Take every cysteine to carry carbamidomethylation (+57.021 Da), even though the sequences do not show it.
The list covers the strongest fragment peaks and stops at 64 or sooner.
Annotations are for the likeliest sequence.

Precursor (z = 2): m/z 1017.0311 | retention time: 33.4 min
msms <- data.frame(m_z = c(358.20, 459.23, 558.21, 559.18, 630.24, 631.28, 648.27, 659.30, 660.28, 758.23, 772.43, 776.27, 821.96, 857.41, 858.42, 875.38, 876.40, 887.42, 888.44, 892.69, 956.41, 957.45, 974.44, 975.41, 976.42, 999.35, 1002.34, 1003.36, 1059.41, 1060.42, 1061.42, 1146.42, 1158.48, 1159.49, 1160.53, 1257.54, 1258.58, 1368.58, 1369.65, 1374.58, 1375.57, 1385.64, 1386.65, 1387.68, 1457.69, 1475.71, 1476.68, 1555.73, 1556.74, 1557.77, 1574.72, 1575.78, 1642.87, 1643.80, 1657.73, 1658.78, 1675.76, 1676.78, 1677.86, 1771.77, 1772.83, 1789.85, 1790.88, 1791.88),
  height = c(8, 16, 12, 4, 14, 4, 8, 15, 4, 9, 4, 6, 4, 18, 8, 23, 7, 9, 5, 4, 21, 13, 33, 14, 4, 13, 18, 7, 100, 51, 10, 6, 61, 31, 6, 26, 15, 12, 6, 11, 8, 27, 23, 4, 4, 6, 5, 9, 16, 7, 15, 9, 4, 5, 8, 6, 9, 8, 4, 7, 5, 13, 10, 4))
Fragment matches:
- 358.20: y(3)
- 459.23: y(4)
- 558.21: y(5)
- 559.18: y(5) M+1
- 630.24: b(7)-H2O
- 631.28: b(7)-H2O M+1
- 648.27: b(7)
- 659.30: y(6)
- 660.28: y(6) M+1
- 758.23: b(8)-H2O
- 772.43: y(7)
- 776.27: b(8)
- 821.96: y(16)++
- 857.41: b(9)-H2O
- 875.38: b(9)
- 876.40: b(9) M+1
- 887.42: y(8)
- 888.44: y(8) M+1
- 956.41: b(10)-H2O
- 974.44: b(10)
- 975.41: b(10) M+1
- 1002.34: y(9)
- 1003.36: y(9) M+1
- 1059.41: y(10)
- 1060.42: y(10) M+1
- 1146.42: b(12)
- 1158.48: y(11)
- 1159.49: y(11) M+1
- 1257.54: y(12)
- 1258.58: y(12) M+1
- 1368.58: y(13)-NH3
- 1369.65: y(13)-NH3 M+1
- 1374.58: b(14)
- 1375.57: b(14) M+1
- 1385.64: y(13)
- 1386.65: y(13) M+1
- 1457.69: b(15)-H2O
- 1475.71: b(15)
- 1476.68: b(15) M+1
- 1555.73: y(15)
- 1556.74: b(16)-H2O
- 1574.72: b(16)
- 1575.78: b(16) M+1
- 1642.87: y(16)
- 1643.80: y(16) M+1
- 1657.73: b(17)-H2O
- 1675.76: b(17)
- 1676.78: b(17) M+1
- 1771.77: b(18)-H2O
- 1789.85: b(18)
- 1790.88: b(18) M+1
Best candidate: FTAASGIQVVGDDLTVTNPK
Match confidence: very likely, 90%
Close rivals: none found
Residues the ladder does not order: F1-A4, G6-I7, P19-K20

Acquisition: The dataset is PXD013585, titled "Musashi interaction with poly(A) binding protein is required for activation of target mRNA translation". Sample species: Xenopus laevis. The sample: material: oocytes; extract: glutathione pull-down, in-gel tryptic digest. The proteins underwent trypsin digestion. Measured on LTQ Orbitrap Velos. Expect fragment mass errors of up to 0.5 m/z.